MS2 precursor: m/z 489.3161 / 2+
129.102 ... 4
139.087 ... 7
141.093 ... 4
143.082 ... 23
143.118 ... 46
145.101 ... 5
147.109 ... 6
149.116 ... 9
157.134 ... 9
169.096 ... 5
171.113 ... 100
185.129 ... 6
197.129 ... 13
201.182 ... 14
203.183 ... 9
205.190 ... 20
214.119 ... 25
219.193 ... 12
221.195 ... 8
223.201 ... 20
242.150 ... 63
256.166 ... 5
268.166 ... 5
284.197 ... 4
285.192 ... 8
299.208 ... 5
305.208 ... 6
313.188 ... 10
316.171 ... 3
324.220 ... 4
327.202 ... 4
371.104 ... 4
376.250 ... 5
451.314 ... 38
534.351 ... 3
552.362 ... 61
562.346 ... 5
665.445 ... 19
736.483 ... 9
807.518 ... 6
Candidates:
  VAAALTK[+304.2054] (0.98)
Theoretical neutral mass: 976.6224 Da
Matched intensity: 72%
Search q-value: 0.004
Precursor neutral mass: 976.618 Da
Residues the ladder does not order: V1-A2
Identified fragments: int AA = 143.08 | a2 = 143.12 | int AL-28 = 157.13 | b2 = 171.11 | int AL = 185.13 | int AAA = 214.12 | b3 = 242.15 | int AAL = 256.17 | a4 = 285.19 | tag ion = 305.21 | b4 = 313.19 | int AAAL = 327.20 | y1 = 451.31 | y2-18 = 534.35 | y2 = 552.36 | y3 = 665.45 | y4 = 736.48 | y5 = 807.52

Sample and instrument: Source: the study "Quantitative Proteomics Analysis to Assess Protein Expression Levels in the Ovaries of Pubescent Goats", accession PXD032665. Organism: Capra hircus. Sample details: strain: Anhui white goat; material: ovary; itraq mix: prepubertal and pubertal ovaries. Proteolysis: trypsin. Acquisition was done on Q Exactive HF.